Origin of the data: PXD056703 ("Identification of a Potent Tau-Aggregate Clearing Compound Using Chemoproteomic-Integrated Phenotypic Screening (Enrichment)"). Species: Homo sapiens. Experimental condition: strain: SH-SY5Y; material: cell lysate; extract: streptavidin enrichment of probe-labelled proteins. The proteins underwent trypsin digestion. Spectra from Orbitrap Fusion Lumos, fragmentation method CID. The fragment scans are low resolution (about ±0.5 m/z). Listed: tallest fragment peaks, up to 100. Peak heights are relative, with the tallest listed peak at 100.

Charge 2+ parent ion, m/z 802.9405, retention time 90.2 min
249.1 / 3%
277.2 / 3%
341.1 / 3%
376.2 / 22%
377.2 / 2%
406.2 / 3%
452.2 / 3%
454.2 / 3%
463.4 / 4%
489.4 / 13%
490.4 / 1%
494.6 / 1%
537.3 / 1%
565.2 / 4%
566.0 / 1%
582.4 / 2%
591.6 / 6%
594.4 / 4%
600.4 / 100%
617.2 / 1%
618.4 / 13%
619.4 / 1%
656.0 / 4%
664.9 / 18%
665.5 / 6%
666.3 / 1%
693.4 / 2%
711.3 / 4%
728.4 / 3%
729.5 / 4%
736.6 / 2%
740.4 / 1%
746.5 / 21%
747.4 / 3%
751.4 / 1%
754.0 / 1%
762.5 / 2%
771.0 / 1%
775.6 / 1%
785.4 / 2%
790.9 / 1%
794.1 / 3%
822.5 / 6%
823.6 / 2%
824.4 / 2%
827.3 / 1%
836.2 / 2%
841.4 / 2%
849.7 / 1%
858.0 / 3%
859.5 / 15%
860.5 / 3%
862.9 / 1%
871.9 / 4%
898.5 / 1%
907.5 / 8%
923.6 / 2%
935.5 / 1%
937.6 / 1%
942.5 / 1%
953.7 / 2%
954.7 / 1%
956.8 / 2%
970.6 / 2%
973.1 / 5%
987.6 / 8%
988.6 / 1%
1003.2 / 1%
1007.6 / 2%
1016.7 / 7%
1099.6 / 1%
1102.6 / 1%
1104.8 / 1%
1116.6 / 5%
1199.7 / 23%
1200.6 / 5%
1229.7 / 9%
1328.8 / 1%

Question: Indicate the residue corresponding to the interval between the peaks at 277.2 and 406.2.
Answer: Taking the difference yields 129.0, in agreement with glutamate (E), residue mass 129.0.

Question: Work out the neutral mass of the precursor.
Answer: 1603.866 Da, which is the difference m/z − 1.00728 multiplied by 2.

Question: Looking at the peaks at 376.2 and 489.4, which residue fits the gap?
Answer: The spacing of 113.2 matches leucine or isoleucine (L/I), whose residue mass is 113.1.

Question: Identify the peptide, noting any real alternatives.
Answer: LYEPDQLQELK[+229.1629]
Assignment confidence: confident

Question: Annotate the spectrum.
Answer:
y1 376.2
y2 489.4
y6 987.6
y8 1199.7
y9^2 664.9
b2 277.2
b3 406.2
b9 1116.6
b10 1229.7
y9-H2O^2 656.0
a2 249.1
y8^2 or y3-H2O 600.4
b5 or y3 618.4
y5 or b7 859.5
precursor-H2O^2 794.1
y1 M+1 377.2
y2 M+1 490.4
y6 M+1 988.6
y8 M+1 1200.6

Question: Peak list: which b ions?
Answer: b2, b3, b9 and b10.

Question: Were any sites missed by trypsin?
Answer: Count: 0.

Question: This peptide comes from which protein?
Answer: Constitutive coactivator of PPAR-gamma-like protein 1 (FAM120A, Q9NZB2), residues 748 to 758.